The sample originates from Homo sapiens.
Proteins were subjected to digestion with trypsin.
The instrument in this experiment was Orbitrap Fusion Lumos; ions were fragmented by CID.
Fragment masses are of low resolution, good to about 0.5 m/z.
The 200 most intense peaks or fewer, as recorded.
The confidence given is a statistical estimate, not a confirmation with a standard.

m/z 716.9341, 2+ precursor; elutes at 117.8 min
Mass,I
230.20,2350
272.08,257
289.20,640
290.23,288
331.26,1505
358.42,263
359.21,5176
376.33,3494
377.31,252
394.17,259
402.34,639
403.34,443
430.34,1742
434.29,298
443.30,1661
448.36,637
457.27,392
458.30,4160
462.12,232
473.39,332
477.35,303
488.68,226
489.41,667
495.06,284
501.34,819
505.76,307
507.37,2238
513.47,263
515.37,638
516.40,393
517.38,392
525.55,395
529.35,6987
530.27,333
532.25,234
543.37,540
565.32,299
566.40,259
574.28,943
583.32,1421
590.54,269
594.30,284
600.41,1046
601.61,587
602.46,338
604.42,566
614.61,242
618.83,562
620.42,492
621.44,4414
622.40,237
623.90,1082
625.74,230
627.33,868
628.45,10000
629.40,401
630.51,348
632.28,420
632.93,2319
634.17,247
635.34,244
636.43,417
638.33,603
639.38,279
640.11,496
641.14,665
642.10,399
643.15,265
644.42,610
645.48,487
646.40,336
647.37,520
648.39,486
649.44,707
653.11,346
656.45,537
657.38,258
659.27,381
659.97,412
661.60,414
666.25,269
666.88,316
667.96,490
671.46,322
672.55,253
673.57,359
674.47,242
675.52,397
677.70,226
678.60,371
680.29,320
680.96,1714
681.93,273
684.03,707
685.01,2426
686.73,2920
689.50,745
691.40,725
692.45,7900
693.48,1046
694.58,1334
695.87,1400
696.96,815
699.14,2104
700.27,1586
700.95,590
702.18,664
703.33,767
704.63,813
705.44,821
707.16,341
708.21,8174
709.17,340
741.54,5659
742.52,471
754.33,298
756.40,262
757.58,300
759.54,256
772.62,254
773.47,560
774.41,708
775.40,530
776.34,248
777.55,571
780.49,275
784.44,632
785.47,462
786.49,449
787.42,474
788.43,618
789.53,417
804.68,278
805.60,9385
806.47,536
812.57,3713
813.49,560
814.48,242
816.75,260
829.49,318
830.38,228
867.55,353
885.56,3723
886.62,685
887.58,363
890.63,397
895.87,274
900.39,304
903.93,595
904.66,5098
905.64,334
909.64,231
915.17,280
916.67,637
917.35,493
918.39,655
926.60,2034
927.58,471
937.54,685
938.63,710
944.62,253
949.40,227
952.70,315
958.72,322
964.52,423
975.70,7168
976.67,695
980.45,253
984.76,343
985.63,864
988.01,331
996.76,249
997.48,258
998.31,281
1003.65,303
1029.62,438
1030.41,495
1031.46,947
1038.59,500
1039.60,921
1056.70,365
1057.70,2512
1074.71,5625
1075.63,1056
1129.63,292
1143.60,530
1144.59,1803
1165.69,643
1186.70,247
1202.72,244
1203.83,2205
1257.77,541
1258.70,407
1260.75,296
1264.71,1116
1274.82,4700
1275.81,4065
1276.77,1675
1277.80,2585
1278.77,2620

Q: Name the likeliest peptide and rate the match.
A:
#1 [+229.1629]-EVAVLANMK[+229.1629] (almost certain)

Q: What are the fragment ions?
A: a1 at 331.26, b1 at 359.21, y1 at 376.33, y1 M+1 at 377.31, a2 at 430.34, b2 at 458.30, a3 at 501.34, y2 at 507.37, b3 at 529.35, b3 M+1 at 530.27, a4 at 600.41, y3 at 621.44, y3 M+1 at 622.40, b4 at 628.45, b4 M+1 at 629.40, y4 at 692.45, y4 M+1 at 693.48, precursor-18^2 at 708.21, b5 at 741.54, b5 M+1 at 742.52, y5 at 805.60, y5 M+1 at 806.47, b6 at 812.57, b6 M+1 at 813.49, y6 at 904.66, y6 M+1 at 905.64, b7 at 926.60, b7 M+1 at 927.58, y7 at 975.70, y7 M+1 at 976.67, b8-18 at 1039.60, b8 at 1057.70, y8 at 1074.71, y8 M+1 at 1075.63

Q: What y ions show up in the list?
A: y1, y2, y3, y4, y5, y6, y7 and y8.

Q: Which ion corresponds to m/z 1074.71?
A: m/z 1074.71 corresponds to y8, i.e. the last 8 residues (VAVLANMK), charge 1+.

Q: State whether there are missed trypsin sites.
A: None.